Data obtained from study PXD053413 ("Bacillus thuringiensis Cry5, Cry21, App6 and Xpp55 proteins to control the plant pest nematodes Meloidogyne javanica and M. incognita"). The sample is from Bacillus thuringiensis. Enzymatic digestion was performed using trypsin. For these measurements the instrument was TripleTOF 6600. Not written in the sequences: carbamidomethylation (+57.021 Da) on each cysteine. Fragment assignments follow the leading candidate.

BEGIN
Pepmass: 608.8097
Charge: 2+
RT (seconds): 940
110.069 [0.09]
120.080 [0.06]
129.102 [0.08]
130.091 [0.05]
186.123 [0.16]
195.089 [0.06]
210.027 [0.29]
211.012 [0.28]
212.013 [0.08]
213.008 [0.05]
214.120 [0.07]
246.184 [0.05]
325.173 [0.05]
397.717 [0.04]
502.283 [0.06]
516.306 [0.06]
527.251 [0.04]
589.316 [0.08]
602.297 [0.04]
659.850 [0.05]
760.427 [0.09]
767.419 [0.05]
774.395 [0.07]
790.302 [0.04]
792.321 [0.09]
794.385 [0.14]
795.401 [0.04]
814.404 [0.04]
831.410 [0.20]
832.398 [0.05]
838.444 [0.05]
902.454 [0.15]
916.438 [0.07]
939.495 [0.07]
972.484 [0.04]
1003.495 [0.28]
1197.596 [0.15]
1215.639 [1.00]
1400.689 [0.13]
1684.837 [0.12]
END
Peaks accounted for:
  589.32 y5
  774.40 y7 +AN
  831.41 y8 +G
  902.45 y9 +A
  1003.50 y10 +T
  214.12 b2 +NV
  767.42 y8-CH4SO
  186.12 a2
Best hit: NVTAGANPM[Oxidation]GLR, 0.90
Elemental formula: C49H85N17O17S
Theoretical neutral mass: 1215.6030 Da
Precursor mass error: +1.5 ppm
Share of listed intensity explained: 23%
Backbone bonds with an ion: 5 of 11
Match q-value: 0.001
Species: Bacillus thuringiensis
Order not shown by the fragments: N1-V2, A6-N7, P8-R12